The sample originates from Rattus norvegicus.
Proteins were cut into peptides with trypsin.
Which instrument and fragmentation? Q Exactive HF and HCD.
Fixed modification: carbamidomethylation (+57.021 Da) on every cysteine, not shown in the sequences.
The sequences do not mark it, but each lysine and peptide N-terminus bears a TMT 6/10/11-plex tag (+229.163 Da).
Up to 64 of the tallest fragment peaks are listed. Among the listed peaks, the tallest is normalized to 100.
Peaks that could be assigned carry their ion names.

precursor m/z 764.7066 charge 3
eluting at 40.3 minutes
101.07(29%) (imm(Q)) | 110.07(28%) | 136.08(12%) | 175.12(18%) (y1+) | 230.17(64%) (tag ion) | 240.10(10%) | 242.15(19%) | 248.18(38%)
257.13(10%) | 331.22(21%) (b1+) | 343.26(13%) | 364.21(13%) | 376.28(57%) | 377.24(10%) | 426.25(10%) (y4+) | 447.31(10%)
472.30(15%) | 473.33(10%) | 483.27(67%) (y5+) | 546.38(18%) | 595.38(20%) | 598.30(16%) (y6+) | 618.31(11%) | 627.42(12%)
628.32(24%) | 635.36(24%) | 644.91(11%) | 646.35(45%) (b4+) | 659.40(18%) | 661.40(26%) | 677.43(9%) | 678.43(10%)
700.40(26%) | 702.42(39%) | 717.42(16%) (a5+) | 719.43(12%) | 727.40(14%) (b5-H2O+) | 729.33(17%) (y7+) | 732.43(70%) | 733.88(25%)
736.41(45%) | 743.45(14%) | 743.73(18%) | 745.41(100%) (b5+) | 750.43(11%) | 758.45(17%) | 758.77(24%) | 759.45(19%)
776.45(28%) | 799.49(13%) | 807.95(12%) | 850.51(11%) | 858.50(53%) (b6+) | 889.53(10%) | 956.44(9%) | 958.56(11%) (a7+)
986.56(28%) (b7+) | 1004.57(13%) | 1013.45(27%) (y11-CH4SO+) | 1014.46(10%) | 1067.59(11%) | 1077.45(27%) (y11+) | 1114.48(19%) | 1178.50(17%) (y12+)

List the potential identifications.
TPMSVLQQTGGSM(+15.99)MDGPGPR
Confidence: good, 90%
Other contenders: TPMSVLQQTGGSMM(+15.99)DGPGPR (speculative, 5%)

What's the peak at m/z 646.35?
m/z 646.35 is due to b4+, that is, the first 4 residues (TPMS), charge 1+.

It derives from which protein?
Serine/arginine repetitive matrix 2 (Srrm2, A0A8I6A2Y2), residues 2100 to 2119; it is shared, with other genes numbering 1.

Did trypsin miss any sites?
It has none.